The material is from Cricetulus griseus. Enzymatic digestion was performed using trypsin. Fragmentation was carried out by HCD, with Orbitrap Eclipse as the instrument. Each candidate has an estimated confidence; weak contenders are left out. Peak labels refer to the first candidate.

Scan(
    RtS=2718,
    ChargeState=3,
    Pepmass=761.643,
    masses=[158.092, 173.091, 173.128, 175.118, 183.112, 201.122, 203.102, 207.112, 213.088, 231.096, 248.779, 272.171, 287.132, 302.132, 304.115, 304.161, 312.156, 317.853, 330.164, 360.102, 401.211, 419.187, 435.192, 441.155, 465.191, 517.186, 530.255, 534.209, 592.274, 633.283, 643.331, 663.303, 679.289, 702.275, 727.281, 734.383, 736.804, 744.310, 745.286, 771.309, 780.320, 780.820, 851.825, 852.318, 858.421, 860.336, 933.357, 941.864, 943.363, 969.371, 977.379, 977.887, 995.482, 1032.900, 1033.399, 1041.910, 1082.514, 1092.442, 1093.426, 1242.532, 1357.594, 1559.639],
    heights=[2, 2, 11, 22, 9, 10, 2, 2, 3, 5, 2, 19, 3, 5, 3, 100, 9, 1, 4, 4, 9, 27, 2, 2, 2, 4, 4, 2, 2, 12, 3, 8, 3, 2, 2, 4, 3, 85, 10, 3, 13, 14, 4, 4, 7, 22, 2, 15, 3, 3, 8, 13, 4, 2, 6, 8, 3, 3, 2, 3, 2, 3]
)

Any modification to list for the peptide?
Yes, the following: carbamidomethylation on C6 and carbamidomethylation on C10.

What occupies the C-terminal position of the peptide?
Arginine, R.

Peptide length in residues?
The peptide has 19 residues.

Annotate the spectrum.
175.118 [y1 +R], 272.171 [y2 +P], 401.211 [y3 +E], 530.255 [y4 +E], 643.331 [y5 +I], 858.421 [y7 +NT], 995.482 [y8 +H], 1082.514 [y9 +S], 1242.532 [y10 +C(+57.02)], 1357.594 [y11 +D], 679.289 [y11(2+)], 736.804 [y12(2+) +D], 1559.639 [y13 +S], 780.320 [y13(2+)], 860.336 [y14(2+) +C(+57.02)], 977.379 [y16(2+) +AY], 1041.910 [y17(2+) +E], 1092.442 [y18(2+) +T], 201.122 [b2 +VT], 330.164 [b3 +E], 941.864 [b16(2+)], 158.092 [y1-17], 771.309 [y13-18(2+)], 851.825 [y14-17(2+)], 1032.900 [y17-18(2+)], 1033.399 [y17-17(2+)], 183.112 [b2-18], 312.156 [b3-18], 933.357 [b16-17(2+)], 173.128 [a2], 302.132 [internal TEA], 780.820 [y13(2+)+i], 977.887 [y16(2+)+i]

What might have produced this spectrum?
1. VTEAYC(+57.02)SDDC(+57.02)SHNTIEEPR	firm, 99%

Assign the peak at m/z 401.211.
m/z 401.211, ion y3, the last 3 residues (EPR), charge 1+.

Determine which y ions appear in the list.
y1, y2, y3, y4, y5, y7, y8, y9, y10, y11, y12, y13, y14, y16, y17 and y18.

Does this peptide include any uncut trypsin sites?
None.